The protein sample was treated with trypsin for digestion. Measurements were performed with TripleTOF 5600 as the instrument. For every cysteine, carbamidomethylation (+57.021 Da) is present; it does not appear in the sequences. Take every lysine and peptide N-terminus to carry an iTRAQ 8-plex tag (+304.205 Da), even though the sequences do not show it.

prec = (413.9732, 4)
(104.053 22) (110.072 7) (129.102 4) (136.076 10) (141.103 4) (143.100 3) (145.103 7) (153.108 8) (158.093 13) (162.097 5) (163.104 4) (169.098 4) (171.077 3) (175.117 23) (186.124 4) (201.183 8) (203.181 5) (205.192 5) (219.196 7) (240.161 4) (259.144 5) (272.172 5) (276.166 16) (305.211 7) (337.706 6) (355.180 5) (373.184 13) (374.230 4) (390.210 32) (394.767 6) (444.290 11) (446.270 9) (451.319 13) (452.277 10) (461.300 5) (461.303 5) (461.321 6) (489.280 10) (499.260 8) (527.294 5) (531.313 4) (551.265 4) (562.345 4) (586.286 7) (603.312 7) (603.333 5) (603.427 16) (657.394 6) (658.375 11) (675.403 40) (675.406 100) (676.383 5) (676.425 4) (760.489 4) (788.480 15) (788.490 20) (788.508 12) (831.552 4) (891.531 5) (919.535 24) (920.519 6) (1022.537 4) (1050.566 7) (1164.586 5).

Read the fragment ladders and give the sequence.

The precursor ion at m/z 413.9732 carries charge 4+, so its neutral mass is 1651.864 Da.

y ladder, read from the C-terminal end, beginning with water plus a proton (19.018):
y1 175.117: +156.099 = R
y2 276.166: +101.049 = T
y3 390.210: +114.044 = N
y4 489.280: +99.070 = V
y5 603.312: +114.032 = N
Between the last y ion and the whole peptide (MH+): 1049.56 = a gap that this step does not resolve

b series read N-terminus first; origin at a proton (1.007):
b1 461.321: +460.314 = R with the terminal +304.21
b3 675.406: +214.085 = possibly D + V (order not shown)
b4 788.490: +113.084 = L/I
b5 919.535: +131.045 = M
b6 1050.566: +131.031 = M

Partial sequence: R[214.085 Da]LMMNVNTR. Any L could be I.

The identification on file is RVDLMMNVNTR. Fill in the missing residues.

The gap of 214.085 is VD, calculated 214.095.
Total: 1651.880 Da calculated, 1651.864 Da from the precursor.

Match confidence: 99%
Assigned peaks: imm(M) = 104.053; y(1)-NH3 = 158.093; y(1) = 175.117; y(2)-NH3 = 259.144; y(2) = 276.166; intact tag = 305.211; y(3)-NH3 = 373.184; y(3) = 390.210; b(1) = 461.321; y(4) = 489.280; y(5)-NH3 = 586.286; y(5) = 603.312; b(3)-H2O = 657.394; b(3)-NH3 = 658.375; b(3) = 675.406; b(4) = 788.490; a(5) = 891.531; b(5) = 919.535; b(6) = 1050.566